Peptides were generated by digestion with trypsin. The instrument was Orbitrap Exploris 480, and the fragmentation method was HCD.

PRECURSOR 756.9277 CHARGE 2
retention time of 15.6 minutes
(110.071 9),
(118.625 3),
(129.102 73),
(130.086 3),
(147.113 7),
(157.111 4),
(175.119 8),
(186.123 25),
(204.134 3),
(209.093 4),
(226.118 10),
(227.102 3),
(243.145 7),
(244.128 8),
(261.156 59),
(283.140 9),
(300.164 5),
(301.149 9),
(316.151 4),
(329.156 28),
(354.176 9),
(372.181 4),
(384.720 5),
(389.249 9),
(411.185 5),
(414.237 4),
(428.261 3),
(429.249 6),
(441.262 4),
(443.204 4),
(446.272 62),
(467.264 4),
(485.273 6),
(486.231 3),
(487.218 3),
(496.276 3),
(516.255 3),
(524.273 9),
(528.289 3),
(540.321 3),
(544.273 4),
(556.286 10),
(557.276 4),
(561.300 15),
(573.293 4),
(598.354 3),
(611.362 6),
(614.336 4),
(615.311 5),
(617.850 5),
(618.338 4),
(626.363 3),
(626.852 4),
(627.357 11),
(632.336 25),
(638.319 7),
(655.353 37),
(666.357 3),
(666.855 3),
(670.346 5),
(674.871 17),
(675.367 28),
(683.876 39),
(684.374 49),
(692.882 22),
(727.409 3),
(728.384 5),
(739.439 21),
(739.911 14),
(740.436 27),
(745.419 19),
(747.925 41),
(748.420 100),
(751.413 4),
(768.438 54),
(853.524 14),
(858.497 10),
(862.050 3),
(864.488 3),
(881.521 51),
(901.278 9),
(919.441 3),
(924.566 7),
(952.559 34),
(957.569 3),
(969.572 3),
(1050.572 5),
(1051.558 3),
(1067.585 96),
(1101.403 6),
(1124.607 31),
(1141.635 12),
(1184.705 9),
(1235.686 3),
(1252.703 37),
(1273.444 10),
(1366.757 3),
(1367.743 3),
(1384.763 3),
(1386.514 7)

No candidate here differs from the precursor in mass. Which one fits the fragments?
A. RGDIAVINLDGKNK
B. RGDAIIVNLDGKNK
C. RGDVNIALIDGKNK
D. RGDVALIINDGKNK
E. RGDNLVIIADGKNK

The answer is E.

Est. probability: 0.99
Peak assignments:
129.102 y(1)-H2O
130.086 y(1)-NH3
147.113 y(1)
186.123 internal GK
243.145 y(2)-H2O
244.128 y(2)-NH3
261.156 y(2)
301.149 internal DGK
329.156 b(3)
384.720 b(7)^2
389.249 y(3)
428.261 y(4)-H2O
429.249 y(4)-NH3
441.262 b(8)^2
443.204 b(4)
446.272 y(4)
528.289 a(5)
544.273 y(5)-NH3
556.286 b(5)
561.300 y(5)
615.311 y(6)-NH3
617.850 b(12)-H2O^2
618.338 b(12)-NH3^2
626.852 b(12)^2
627.357 a(6)
632.336 y(6)
638.319 b(6)-NH3
655.353 b(6)
674.871 b(13)-H2O^2
675.367 b(13)-NH3^2
683.876 b(13)^2
684.374 b(13)^2+i
727.409 y(7)-H2O
745.419 y(7)
747.925 precursor-H2O^2
748.420 precursor-NH3^2
751.413 b(7)-NH3
768.438 b(7)
853.524 a(8)
858.497 y(8)
864.488 b(8)-NH3
881.521 b(8)
924.566 a(9)
952.559 b(9)
957.569 y(9)
1067.585 b(10)
1124.607 b(11)
1184.705 y(11)
1235.686 b(12)-NH3
1252.703 b(12)
1366.757 b(13)